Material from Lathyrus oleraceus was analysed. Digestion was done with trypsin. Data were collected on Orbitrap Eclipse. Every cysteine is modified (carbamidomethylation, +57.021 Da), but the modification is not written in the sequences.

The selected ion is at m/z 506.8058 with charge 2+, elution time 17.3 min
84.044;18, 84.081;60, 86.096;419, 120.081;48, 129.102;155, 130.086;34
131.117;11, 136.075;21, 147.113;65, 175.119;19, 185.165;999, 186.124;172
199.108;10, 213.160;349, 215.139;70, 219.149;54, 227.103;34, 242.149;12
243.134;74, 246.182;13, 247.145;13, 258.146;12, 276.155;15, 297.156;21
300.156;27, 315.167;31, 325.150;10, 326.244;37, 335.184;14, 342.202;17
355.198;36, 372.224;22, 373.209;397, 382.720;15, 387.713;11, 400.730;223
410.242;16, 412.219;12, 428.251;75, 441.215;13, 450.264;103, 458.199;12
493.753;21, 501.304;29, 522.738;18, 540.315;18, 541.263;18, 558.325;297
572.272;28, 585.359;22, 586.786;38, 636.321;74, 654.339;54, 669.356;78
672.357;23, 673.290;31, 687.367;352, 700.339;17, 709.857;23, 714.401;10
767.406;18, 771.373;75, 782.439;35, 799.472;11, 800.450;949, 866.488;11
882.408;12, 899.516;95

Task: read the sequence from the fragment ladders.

The precursor sits at m/z 506.8058 with charge 2+, so the neutral mass is 1011.597 Da.

y-ion series, C-terminus onward, starting at 19.018 (water plus a proton):
y1 147.113: +128.095 = K
y2 276.155: +129.042 = possibly E
y3 373.209: +97.054 = P
y4 501.304: +128.095 = K
y5 558.325: +57.021 = G
y6 687.367: +129.042 = E
y7 800.450: +113.083 = L/I
y8 899.516: +99.066 = V
From the last y ion to the intact peptide (MH+): 113.09 = L/I

Here is the b series, read from the N-terminus and starting from a proton (1.007):
b2 213.160: +212.153 = perhaps L/I + V (order unknown)
b3 326.244: +113.084 = L/I

Putting the steps together: LVLEGKP[129.042]K. This is not a full sequence. Mass does not tell L from I, so L stands for either.

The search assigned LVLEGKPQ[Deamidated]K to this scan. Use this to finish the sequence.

The gap of 129.042 is Q[Deamidated], calculated 129.043.
Calculated mass 1011.596 Da; observed 1011.597 Da.

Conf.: near certain
Fragment annotation:
- a2, 185.165
- y7, 800.450
- L/I immonium, 86.096
- y3, 373.209
- y6, 687.367
- b2, 213.160
- y5, 558.325
- y7^2, 400.730
- internal GK, 186.124
- y1-H2O, 129.102
- y8^2, 450.264
- y8, 899.516
- y6-H2O, 669.356
- internal LEGK, 428.251
- internal LE, 243.134
- internal LE-CO, 215.139
- y1, 147.113
- K-NH3 immonium, 84.081
- b3, 326.244
- y3-H2O, 355.198
- y7-H2O, 782.439
- y1-NH3, 130.086
- internal PQ[Deamidated], 227.103
- internal EGK, 315.167
- y4, 501.304
- internal LEG, 300.156
- internal EGK-H2O, 297.156
- E-H2O immonium, 84.044
- internal VLE, 342.202
- y2, 276.155
- y6-H2O^2, 335.184
- y2-H2O, 258.146
- internal EGKP, 412.219
- internal PQ[Deamidated]-CO, 199.108